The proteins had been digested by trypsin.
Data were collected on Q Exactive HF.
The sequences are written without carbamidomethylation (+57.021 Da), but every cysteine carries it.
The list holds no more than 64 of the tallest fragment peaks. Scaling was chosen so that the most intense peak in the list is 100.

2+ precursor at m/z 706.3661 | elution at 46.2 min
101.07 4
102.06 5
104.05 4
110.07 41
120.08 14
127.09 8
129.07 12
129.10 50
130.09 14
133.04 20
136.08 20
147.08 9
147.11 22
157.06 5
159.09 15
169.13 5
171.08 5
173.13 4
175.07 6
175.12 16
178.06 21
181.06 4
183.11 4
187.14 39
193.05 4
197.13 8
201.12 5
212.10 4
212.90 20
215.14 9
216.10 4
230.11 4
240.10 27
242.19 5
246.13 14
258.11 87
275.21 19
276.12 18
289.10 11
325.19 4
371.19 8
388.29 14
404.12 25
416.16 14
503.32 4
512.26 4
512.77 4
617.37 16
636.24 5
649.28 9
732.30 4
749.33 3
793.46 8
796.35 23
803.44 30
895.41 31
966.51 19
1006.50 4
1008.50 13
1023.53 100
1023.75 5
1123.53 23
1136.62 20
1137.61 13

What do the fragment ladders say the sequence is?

The neutral mass of the precursor (m/z 706.3661, 2+) is 1410.718 Da.

y ladder (C-terminus first), start = water + proton (19.018):
y1 147.11: +128.09 = K
y2 275.21: +128.10 = K
y3 388.29: +113.08 = L/I
y4 503.32: +115.03 = D
y5 617.37: +114.05 = N
y6 803.44: +186.07 = W
y7 966.51: +163.07 = Y
y8 1023.53: +57.02 = G
y9 1136.62: +113.09 = L/I
Difference between MH+ and the last y ion: 275.10 = possibly M(+15.99) + Q

b series read N-terminus first; origin at a proton (1.007):
b2 175.07: +174.06 = possibly S + S
b3 276.12: +101.05 = T

Result: [174.06]TLGYWNDLKK, incomplete where a mass is shown. Each L may be isoleucine.

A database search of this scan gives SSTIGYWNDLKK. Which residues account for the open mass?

SS accounts for the 174.06 gap (calc. 174.064).
The whole peptide comes to 1410.714 Da, against 1410.718 measured.

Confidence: 99%
Assigned peaks: y8 (1023.53); b3-H2O (258.11); y1-H2O (129.10); int. TI-CO (187.14); y6 (803.44); y1 (147.11); imm(Y) (136.08); y9 (1136.62); y2 (275.21); y7 (966.51); b3 (276.12); y5 (617.37); imm(W) (159.09); int. WND (416.16); y3 (388.29); y1-NH3 (130.09); int. TI (215.14); a2 (147.08); int. TI-H2O (197.13); b4-H2O (371.19); b2 (175.07); int. LK (242.19); b2-H2O (157.06); y8++ iso1 (512.77); y4 (503.32); y8-NH3 (1006.50); y8++ (512.26)